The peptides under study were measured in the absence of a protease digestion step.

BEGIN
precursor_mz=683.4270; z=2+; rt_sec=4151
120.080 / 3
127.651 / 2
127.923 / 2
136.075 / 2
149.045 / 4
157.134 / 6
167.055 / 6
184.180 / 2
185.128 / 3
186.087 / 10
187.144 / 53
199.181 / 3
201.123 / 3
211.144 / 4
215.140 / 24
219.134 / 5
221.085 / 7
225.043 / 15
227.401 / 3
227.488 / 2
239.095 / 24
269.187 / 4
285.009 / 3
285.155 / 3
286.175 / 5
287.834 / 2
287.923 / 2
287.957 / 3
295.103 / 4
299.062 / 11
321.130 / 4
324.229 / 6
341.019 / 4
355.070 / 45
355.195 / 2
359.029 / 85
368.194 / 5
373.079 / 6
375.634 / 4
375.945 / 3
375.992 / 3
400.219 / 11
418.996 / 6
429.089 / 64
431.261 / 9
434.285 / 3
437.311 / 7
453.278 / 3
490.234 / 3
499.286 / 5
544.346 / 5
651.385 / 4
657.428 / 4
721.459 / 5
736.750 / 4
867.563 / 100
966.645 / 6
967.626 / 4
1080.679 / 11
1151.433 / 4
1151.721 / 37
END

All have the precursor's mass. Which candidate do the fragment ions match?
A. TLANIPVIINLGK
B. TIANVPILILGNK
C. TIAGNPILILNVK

The answer is B.

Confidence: 0.99
Fragment annotation: 157.134: int IA-CO, 185.128: int IA, 186.087: int AN, 187.144: a2+, 211.144: int PI, 215.140: b2+, 285.155: int ANV, 286.175: b3+, 324.229: int PIL, 400.219: b4+, 431.261: y4+, 434.285: y8++, 437.311: int PILI, 499.286: b5+, 544.346: y5+, 657.428: y6+, 867.563: y8+, 966.645: y9+, 1080.679: y10+, 1151.721: y11+